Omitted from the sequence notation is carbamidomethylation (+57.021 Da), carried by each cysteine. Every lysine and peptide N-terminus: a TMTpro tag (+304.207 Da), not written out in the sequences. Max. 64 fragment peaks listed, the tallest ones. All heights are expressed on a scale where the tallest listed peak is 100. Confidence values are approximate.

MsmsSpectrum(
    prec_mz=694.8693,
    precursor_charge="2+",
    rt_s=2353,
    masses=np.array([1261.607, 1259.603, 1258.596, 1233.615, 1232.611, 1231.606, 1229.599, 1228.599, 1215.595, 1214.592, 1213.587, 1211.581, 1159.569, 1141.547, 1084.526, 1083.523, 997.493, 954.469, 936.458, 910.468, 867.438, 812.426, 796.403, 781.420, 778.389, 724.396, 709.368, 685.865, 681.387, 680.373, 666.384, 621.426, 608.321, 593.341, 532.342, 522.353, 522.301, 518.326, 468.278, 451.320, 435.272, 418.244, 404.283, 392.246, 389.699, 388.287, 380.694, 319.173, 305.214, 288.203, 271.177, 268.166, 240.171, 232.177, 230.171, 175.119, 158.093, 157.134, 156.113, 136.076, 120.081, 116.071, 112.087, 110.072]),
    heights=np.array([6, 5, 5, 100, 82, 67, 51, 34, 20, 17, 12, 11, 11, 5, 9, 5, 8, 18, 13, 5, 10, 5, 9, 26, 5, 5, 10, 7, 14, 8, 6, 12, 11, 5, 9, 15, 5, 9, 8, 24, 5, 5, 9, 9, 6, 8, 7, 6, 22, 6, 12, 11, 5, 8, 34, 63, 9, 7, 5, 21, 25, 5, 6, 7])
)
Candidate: SSETSASFIR, probability 0.99
Mods: only the fixed ones | Theoretical neutral mass: 1387.7268 Da | Share of listed intensity explained: 31% | Bond coverage: 9 of 9 | Precursor neutral mass: 1387.724 Da
Fragment matches: 175.119 y1, 288.203 y2, 435.272 y3, 522.301 y4, 593.341 y5, 680.373 y6, 781.420 y7, 910.468 y8, 997.493 y9, 392.246 b1, 608.321 b3, 709.368 b4, 796.403 b5, 867.438 b6, 954.469 b7, 158.093 y1-NH3, 271.177 y2-NH3, 418.244 y3-NH3, 778.389 b5-H2O, 936.458 b7-H2O, 1083.523 b8-H2O, 685.865 prec-H2O 2+, 112.087 imm(R-NH3), 120.081 imm(F), 305.214 whole tag

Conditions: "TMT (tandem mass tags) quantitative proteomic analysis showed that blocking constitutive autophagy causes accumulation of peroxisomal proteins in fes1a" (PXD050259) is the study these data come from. Organism of origin: Arabidopsis thaliana. The sample: material: seedlings; medium: MS solid medium. Cleaved with trypsin. MS2 spectra: HCD, acquired on Q Exactive HF.